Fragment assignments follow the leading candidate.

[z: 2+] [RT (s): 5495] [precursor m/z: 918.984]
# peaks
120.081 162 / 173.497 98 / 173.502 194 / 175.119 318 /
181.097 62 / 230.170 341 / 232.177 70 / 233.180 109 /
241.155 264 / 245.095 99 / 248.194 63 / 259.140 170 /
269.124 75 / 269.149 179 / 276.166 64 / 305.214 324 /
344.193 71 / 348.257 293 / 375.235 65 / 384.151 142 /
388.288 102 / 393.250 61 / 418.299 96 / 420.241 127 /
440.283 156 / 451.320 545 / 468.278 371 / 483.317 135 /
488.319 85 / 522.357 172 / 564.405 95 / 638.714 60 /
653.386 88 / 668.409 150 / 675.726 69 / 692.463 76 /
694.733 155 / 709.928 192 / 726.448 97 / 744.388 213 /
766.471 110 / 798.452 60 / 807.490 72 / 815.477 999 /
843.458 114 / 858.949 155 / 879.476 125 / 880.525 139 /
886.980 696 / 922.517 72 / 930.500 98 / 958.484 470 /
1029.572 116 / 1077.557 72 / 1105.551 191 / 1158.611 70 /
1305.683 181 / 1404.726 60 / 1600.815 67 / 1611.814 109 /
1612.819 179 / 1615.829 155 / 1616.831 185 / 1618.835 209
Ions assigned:
y1 +R	175.119
y2 +T	276.166
y3 +V	375.235
y4 +I	488.319
y7 +FPM[Oxidation]	879.476
b1 +[TMTpro]-Y	468.278
b3 +FE	744.388
b4 +V	843.458
b5 +D	958.484
b6 +F	1105.551
y2-NH3	259.140
y6-CH4SO	668.409
y7-CH4SO	815.477
y8-CH4SO	930.500
y9-CH4SO	1029.572
y10-CH4SO	1158.611
y11-CH4SO	1305.683
a1	440.283
a6	1077.557
precursor-CH4SO++	886.980
imm. F	120.081
whole tag	305.214
Best candidate: [TMTpro]-YFEVDFPM[Oxidation]IVTR (99%)
PTMs: a TMTpro tag on the N-terminus and oxidation on M8; Calculated monoisotopic mass: 1835.9452 Da; Intensity explained: 48%; Protein match: Leucine carboxyl methyltransferase 1 (Lcmt1, Q6P4Z6); Position in protein: 116-127; Precursor neutral mass: 1835.953 Da

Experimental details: Species sampled: Rattus norvegicus. Enzymatic digestion was performed using trypsin. Measured on Orbitrap Fusion (HCD).